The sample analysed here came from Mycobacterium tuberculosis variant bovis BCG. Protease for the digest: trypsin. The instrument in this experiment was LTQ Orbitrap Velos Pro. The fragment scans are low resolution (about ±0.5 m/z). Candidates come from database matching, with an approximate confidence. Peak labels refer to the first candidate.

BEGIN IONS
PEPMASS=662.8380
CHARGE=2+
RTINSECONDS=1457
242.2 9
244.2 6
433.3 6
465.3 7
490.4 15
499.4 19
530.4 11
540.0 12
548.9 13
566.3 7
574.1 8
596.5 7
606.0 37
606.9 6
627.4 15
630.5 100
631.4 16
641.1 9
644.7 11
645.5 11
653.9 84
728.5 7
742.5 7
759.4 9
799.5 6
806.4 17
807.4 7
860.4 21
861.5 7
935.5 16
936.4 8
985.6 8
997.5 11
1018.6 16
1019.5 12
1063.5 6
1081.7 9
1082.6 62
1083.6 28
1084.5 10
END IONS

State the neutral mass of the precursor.
1323.661 Da; that is (m/z − 1.00728) times 2.

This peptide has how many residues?
The peptide has 12 residues.

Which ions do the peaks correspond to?
244.2 y2
465.3 b4
490.4 y9-H2O^2+
499.4 y9^2+
540.0 y10-H2O^2+
548.9 y10^2+
566.3 b5
596.5 y11-H2O^2+
630.5 y6
631.4 y6 isotope
653.9 prec-H2O^2+
742.5 y7-NH3
759.4 y7
860.4 y8
861.5 y8 isotope
997.5 y9
1063.5 b10-H2O
1081.7 b10

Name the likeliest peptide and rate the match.
DIVHTEGPMTPK
Reliability: 0.90
Alternatives: none close

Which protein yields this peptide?
Serine/threonine-protein kinase PknB (pknB, P9WI81), residues 102 to 113.

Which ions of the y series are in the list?
y2, y6, y7, y8, y9 and y10.

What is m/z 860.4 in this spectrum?
Peak m/z 860.4 -> y8: the last 8 residues (TEGPMTPK), charge 1+.

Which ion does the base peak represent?
The signal at m/z 630.5 corresponds to y6, namely the last 6 residues (GPMTPK), charge 1+.